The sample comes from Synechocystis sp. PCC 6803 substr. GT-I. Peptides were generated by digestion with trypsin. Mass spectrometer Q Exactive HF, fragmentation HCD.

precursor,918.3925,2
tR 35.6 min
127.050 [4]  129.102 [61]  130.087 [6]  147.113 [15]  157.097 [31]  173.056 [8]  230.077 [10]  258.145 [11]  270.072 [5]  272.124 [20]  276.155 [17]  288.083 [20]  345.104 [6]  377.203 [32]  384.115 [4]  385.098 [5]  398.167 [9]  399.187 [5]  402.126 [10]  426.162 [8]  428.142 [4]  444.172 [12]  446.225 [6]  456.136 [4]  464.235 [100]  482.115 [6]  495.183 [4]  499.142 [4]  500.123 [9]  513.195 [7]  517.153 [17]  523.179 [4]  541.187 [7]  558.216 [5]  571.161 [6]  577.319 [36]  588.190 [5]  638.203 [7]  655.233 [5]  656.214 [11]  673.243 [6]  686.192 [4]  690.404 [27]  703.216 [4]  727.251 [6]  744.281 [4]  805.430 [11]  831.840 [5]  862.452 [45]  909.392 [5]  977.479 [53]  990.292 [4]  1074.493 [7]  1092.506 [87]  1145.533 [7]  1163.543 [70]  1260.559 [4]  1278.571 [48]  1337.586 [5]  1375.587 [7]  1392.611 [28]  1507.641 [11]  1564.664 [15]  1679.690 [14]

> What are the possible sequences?
GVDGDNDADDGDLLSTEK
Assignment confidence: near certain, 99%

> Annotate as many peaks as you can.
464.235 y4, 1092.506 y10, 1163.543 y11, 129.102 a2, 977.479 y9, 1278.571 y12, 862.452 y8, 577.319 y5, 377.203 y3, 157.097 b2, 1392.611 y13, 690.404 y6, 288.083 int. DGD, 272.124 b3, 276.155 y2, 147.113 y1, 1564.664 y15, 1679.690 y16, 444.172 b5, 805.430 y7, 1507.641 y14, 258.145 y2-H2O, 656.214 b7-NH3, 402.126 int. DGDN, 230.077 int. DN, 173.056 int. DG, 426.162 b5-H2O, 1375.587 y13-NH3, 1145.533 y11-H2O, 1074.493 y10-H2O, 541.187 b6-NH3, 130.087 y1-NH3, 727.251 b8-NH3, 673.243 b7, 446.225 y4-H2O, 345.104 int. DND, 909.392 prec-H2O++, 655.233 b7-H2O, 558.216 b6, 831.840 y16-NH3++, 1260.559 y12-H2O, 744.281 b8

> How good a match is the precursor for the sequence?
0.0 ppm, based on a calculated m/z of 918.3925.